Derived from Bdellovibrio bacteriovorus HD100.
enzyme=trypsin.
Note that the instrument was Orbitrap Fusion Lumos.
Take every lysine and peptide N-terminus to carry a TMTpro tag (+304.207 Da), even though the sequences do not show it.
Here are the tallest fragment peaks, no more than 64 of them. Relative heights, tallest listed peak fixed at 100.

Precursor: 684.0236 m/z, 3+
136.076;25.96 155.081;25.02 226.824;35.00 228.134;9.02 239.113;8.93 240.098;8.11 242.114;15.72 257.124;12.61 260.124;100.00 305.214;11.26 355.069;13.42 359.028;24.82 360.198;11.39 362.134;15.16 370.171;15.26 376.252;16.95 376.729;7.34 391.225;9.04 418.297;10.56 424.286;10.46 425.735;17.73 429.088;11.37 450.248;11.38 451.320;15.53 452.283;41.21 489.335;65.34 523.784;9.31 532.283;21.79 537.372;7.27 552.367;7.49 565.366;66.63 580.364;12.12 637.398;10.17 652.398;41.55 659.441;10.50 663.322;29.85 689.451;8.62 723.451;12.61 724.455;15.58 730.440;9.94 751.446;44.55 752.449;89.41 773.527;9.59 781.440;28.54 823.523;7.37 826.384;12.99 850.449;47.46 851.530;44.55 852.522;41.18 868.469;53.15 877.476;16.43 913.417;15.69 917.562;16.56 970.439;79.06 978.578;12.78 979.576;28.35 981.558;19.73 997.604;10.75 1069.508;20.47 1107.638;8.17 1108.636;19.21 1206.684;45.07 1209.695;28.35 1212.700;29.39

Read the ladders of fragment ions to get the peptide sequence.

Precursor m/z 684.0236, charge 3+, neutral mass 2049.049 Da.

y ladder (C-terminus first), start = water + proton (19.018):
y(n) 360.198: +341.180 = a gap that this step does not resolve
y(n) 532.283: +172.085 = tentatively A + T, order unknown
y(n) 663.322: +131.039 = M
y(n) 826.384: +163.062 = Y
y(n) 913.417: +87.033 = S
y(n) 970.439: +57.022 = G
y(n) 1069.508: +99.069 = V
Whole peptide (MH+) minus the last y ion: 980.55 = a gap that this step does not resolve

Reading the b ions from the N-terminus, with a proton (1.007) as the start:
b1 376.252: +375.245 = A with the terminal +304.21
b2 489.335: +113.083 = L/I
b3 652.398: +163.063 = Y
b4 781.440: +129.042 = E
b5 868.469: +87.029 = S
b6 981.558: +113.089 = L/I

Partial sequence: ALYESLVGSYM<gap 172.085><gap 341.180>. Mass does not tell L from I, so L stands for either.

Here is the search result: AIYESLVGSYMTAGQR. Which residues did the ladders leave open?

The gap of 172.085 is TA, calculated 172.085.
The gap of 341.180 is GQR, calculated 341.181.
Calculated mass 2049.053 Da; observed 2049.049 Da.

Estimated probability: 99%
Fragment matches:
136.08,imm. Y
257.12,int. AGQ
305.21,whole tag
360.20,y3
376.25,b1
489.34,b2
532.28,y5
652.40,b3
663.32,y6
781.44,b4
826.38,y7
868.47,b5
913.42,y8
970.44,y9
981.56,b6
1069.51,y10